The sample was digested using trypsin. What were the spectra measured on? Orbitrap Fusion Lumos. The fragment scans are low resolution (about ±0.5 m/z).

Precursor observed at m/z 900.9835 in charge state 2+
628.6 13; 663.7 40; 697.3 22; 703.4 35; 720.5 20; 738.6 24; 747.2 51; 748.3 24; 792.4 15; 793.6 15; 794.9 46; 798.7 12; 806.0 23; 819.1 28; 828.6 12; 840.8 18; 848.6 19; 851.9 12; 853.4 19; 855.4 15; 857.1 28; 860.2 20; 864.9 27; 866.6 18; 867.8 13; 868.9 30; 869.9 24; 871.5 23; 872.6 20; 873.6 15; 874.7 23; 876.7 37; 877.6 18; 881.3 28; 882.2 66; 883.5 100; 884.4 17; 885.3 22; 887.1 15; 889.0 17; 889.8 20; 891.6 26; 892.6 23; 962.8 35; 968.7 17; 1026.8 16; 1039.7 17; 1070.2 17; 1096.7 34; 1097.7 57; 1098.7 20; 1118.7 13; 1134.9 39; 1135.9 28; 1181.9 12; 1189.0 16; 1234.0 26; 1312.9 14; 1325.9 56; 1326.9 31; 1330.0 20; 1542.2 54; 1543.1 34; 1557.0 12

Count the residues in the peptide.
Residues: 16.

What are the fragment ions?
m/z 628.6: y5
m/z 848.6: y7 +GY
m/z 962.8: y8 +N
m/z 1134.9: y10 +GD
m/z 1234.0: y11 +V
m/z 851.9: y15++
m/z 1330.0: b12
m/z 1542.2: b14 +PD
m/z 1312.9: b12-NH3
m/z 1135.9: y10 M+1
m/z 1543.1: b14 M+1

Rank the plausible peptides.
{"VIINQVGDNGYRPDLK": "near certain, 99%"}

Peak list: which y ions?
y5, y7, y8, y10, y11 and y15.

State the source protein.
Ribosomal eL28/Mak16 domain-containing protein (SELMODRAFT_164298, D8QNB0), residues 98 to 113.

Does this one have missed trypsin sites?
Zero.

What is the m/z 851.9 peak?
The ion y15++ accounts for m/z 851.9: the last 15 residues (IINQVGDNGYRPDLK), charge 2+.